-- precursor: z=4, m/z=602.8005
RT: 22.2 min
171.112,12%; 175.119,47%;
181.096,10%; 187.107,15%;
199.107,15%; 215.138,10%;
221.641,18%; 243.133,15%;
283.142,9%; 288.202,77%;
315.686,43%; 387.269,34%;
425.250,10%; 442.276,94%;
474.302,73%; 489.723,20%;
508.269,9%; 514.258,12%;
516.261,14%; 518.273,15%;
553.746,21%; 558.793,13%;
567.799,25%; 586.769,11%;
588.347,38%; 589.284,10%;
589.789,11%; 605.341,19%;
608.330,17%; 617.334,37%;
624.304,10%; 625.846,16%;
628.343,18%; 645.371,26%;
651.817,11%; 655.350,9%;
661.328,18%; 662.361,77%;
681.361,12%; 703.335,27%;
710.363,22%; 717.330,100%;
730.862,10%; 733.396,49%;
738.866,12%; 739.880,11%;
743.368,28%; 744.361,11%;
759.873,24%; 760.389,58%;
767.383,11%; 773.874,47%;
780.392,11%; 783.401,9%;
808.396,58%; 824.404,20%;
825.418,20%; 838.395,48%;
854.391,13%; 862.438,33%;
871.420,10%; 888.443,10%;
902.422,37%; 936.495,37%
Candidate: TDRYGRGGDQVPMLEAGYPAVR
Posterior probability: 0.90
Other possibilities: none found
Formula: C103H162N32O33S | Calculated mass: 2407.1703 Da | Error: +1.1 ppm | Intensity explained: 38% | From protein: M28 Zn-Peptidase (CCNA_00933, A0A0H3C4Z2) | Protein positions: 293-314
Ion assignments: b13^2+ = 717.330, y4 = 442.276, y6 = 662.361, y7 = 733.396, b15^2+ = 838.395, b14^2+ = 773.874, y1 = 175.119, b17^2+ = 902.422, y8 = 862.438, b10^2+ = 553.746, b9^2+ = 489.723, y5 = 605.341, y4^2+ = 221.641, b12^2+ = 651.817, y4-NH3 = 425.250

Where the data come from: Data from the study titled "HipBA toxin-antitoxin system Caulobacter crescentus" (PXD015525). Sampled organism(s): Caulobacter vibrioides NA1000. Sample conditions: strain: NA1000; material: cells; genotype: wild type; time: exponential phase; medium: PYE; extract: SCX fraction, IMAC phosphopeptide enrichment. Protein cleavage by trypsin. MS instrument: Q Exactive | fragmentation: HCD.